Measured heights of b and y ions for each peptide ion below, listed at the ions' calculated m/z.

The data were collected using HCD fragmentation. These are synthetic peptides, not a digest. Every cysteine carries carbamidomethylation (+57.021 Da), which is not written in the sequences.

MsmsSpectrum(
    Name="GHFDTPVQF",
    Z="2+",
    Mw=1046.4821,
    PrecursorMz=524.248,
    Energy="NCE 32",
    ms2=[(166.086, 42, "y(1)"), (195.088, 18, "b(2)"), (279.619, 2, "b(5)(2+)"), (294.145, 14, "y(2)"), (328.145, 37, "b(6)(2+)"), (342.156, 13, "b(3)"), (377.680, 2, "b(7)(2+)"), (457.183, 16, "b(4)"), (490.266, 2, "y(4)"), (558.231, 100, "b(5)"), (655.283, 14, "b(6)"), (754.352, 42, "b(7)"), (882.410, 10, "b(8)")]
)

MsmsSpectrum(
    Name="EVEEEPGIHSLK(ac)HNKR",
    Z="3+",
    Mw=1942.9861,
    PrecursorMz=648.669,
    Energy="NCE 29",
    ms2=[(175.119, 6, "y(1)"), (229.118, 10, "b(2)"), (358.161, 3, "b(3)"), (417.257, 3, "y(3)"), (462.772, 2, "y(7)(2+)"), (531.302, 13, "y(8)(2+)"), (554.316, 4, "y(4)"), (587.844, 2, "y(9)(2+)"), (616.355, 5, "y(10)(2+)"), (664.881, 100, "y(11)(2+)"), (724.421, 3, "y(5)"), (729.402, 12, "y(12)(2+)"), (793.924, 20, "y(13)(2+)"), (837.505, 3, "y(6)"), (858.445, 32, "y(14)(2+)"), (924.537, 9, "y(7)"), (1061.596, 5, "y(8)")]
)

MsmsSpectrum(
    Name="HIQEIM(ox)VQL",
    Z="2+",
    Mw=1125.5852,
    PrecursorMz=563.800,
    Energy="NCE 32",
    ms2=[(132.102, 9, "y(1)"), (251.150, 11, "b(2)"), (254.629, 2, "b(4)(2+)"), (260.160, 11, "y(2)"), (311.171, 25, "b(5)(2+)"), (359.229, 2, "y(3)"), (379.209, 7, "b(3)"), (384.689, 53, "b(6)(2+)"), (434.223, 1, "b(7)(2+)"), (508.251, 47, "b(4)"), (621.336, 79, "b(5)"), (768.371, 100, "b(6)"), (867.439, 27, "b(7)"), (995.498, 5, "b(8)")]
)

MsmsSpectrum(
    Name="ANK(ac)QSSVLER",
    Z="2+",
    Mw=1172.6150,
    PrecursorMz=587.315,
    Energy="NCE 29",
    ms2=[(175.119, 12, "y(1)"), (186.087, 10, "b(2)"), (304.162, 11, "y(2)"), (356.193, 43, "b(3)"), (417.246, 23, "y(3)"), (484.251, 4, "b(4)"), (494.775, 39, "y(8)(2+)"), (516.314, 10, "y(4)"), (551.796, 6, "y(9)(2+)"), (571.283, 2, "b(5)"), (603.346, 24, "y(5)"), (690.378, 100, "y(6)"), (818.437, 77, "y(7)"), (988.542, 27, "y(8)")]
)

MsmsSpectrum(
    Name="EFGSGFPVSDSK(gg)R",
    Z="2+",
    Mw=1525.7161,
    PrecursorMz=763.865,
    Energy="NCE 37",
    ms2=[(175.119, 12, "y(1)"), (277.118, 5, "b(2)"), (334.140, 3, "b(3)"), (417.257, 3, "y(2)"), (451.738, 5, "y(7)(2+)"), (478.193, 2, "b(5)"), (504.289, 33, "y(3)"), (619.316, 7, "y(4)"), (706.348, 25, "y(5)"), (805.416, 10, "y(6)"), (902.469, 100, "y(7)"), (1049.537, 6, "y(8)"), (1106.559, 10, "y(9)"), (1193.591, 4, "y(10)"), (1250.612, 8, "y(11)")]
)